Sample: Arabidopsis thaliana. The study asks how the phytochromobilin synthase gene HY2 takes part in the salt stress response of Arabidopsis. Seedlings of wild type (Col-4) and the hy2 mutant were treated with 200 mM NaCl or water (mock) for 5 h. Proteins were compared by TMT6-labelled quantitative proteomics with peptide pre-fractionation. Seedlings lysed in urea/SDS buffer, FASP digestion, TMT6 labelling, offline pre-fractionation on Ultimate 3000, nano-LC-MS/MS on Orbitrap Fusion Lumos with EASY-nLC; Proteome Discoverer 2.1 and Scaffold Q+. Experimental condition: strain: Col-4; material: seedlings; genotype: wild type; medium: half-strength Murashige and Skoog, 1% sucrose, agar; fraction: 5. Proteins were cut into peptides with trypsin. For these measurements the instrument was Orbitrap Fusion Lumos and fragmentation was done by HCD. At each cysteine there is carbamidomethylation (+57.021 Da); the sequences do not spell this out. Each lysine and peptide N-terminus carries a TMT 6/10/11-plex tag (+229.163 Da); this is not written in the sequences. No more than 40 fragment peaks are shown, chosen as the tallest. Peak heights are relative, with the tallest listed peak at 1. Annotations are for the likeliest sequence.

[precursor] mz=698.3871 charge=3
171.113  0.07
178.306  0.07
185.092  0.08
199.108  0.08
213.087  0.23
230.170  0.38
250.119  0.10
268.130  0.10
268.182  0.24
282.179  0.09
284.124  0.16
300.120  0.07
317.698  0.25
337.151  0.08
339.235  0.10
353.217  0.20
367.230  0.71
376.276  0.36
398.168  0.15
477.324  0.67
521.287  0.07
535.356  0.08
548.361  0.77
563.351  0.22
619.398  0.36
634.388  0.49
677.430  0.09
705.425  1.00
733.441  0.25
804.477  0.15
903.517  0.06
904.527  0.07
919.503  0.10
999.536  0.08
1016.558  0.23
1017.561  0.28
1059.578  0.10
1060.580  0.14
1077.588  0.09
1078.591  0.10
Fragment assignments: internal VA 171.113, internal SP 185.092, internal PT 199.108, internal PD 213.087, cleaved tag 230.170, b3²⁺ 282.179, internal PDA 284.124, internal SPD 300.120, b4²⁺ 317.698, a1 339.235, b5²⁺ 353.217, b1 367.230, y1 376.276, internal PDAN 398.168, y2 477.324, a3 535.356, y3 548.361, b3 563.351, y4 619.398, b4 634.388, a5 677.430, b5 705.425, y5 733.441, y6 804.477, y7 919.503, y8-NH3 999.536, y8 1016.558, y8+i 1017.561, b9-H2O 1059.578, b9 1077.588, b9+i 1078.591
Best match: HPVAAPTSSPDANAATK (confidence 99%)
Modified residues: only the fixed ones; Matched intensity: 90%; Backbone bonds with an ion: 12 of 16; Residues whose order the peaks leave open: P2-V3, P6-S9